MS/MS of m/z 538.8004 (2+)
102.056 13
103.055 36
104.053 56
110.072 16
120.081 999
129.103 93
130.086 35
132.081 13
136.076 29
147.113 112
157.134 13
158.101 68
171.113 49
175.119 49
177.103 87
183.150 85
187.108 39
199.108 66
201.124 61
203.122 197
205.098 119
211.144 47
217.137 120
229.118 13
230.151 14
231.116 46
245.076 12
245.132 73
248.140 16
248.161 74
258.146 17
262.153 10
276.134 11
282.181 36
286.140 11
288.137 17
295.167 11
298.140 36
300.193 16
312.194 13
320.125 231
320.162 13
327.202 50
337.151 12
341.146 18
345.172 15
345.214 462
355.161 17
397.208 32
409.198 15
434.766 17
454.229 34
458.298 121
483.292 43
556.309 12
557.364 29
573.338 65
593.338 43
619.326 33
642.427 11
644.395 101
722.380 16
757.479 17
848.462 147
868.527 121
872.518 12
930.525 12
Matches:
- FGDLSVLPTK | 99%
Modifications: none
Molecular formula: C50H81N11O15
Precursor mass error: -4.7 ppm
Explained intensity: 66%
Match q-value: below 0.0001
Taxon: Neurospora crassa
Measured neutral mass: 1075.586 Da
Annotation:
mz,ion
120.08,imm F
129.10,y1-H2O
130.09,y1-NH3
147.11,y1
171.11,internal-PT-CO
177.10,a2
183.15,internal-LP-CO
187.11,internal-SV
199.11,internal-PT
201.12,internal-LS
205.10,b2
211.14,internal-LP
229.12,internal-DL
230.15,y2-H2O
248.16,y2
282.18,internal-LSV-H2O
286.14,internal-GDL
300.19,internal-LSV
312.19,internal-LPT
320.13,b3
327.20,y3-H2O
345.21,y3
458.30,y4
557.36,y5
644.40,y6
757.48,y7
872.52,y8

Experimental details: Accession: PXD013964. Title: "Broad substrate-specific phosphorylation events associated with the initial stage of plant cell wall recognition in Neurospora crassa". Sampled organism(s): Neurospora crassa. Recorded for this sample: strain: FGSC 2489; genotype: wild type; medium: Vogel's salts, pre-grown on 2% sucrose; treatment: D-xylose; dose: 2 mM; time: 2 minute. Digest: trypsin. Mass spectrometer: Q Exactive.